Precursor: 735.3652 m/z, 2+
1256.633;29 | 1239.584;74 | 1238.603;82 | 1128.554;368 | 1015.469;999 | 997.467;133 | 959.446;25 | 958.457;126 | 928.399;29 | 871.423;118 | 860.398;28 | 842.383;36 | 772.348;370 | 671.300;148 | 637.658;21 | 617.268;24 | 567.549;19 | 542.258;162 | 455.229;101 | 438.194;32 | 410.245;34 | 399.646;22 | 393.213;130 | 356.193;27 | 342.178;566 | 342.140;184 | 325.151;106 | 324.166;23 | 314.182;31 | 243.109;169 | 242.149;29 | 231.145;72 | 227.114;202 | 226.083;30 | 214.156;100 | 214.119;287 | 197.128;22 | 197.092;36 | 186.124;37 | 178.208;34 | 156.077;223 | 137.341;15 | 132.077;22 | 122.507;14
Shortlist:
1. VNQIGSVTESIDAH 0.99
Mods: none | Chemical formula: C61H100N18O24 | Calculated monoisotopic mass: 1468.7158 Da | Precursor mass error: +0.0 ppm | Explained intensity: 88% | Backbone bonds with an ion: 12 of 13 | Observed mass: 1468.716 Da | Specificity: one end was not made by the enzyme
Peak assignments:
- 156.077: y(1)
- 186.124: a(2)
- 197.092: b(2)-NH3
- 214.119: b(2)
- 214.156: int QI-CO
- 227.114: y(2)
- 242.149: int QI
- 243.109: int NQ
- 314.182: a(3)
- 324.166: b(3)-H2O
- 325.151: b(3)-NH3
- 342.140: y(3)
- 342.178: b(3)
- 356.193: int NQI
- 455.229: y(4)
- 542.258: y(5)
- 671.300: y(6)
- 772.348: y(7)
- 871.423: y(8)
- 958.457: y(9)
- 997.467: y(10)-H2O
- 1015.469: y(10)
- 1128.554: y(11)
- 1238.603: y(12)-H2O
- 1239.584: y(12)-NH3

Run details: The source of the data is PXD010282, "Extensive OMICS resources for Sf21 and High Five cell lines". Species listed for the study: Spodoptera frugiperda and Trichoplusia ni. The sample: strain: High Five; material: cells; extract: tryptic peptides, high pH reversed-phase prefractionated; method: MaxQuant Andromeda peak list, HCD FTMS. Enzyme used for proteolysis: trypsin. Charge deconvolution was applied to those fragments whose charge was readable.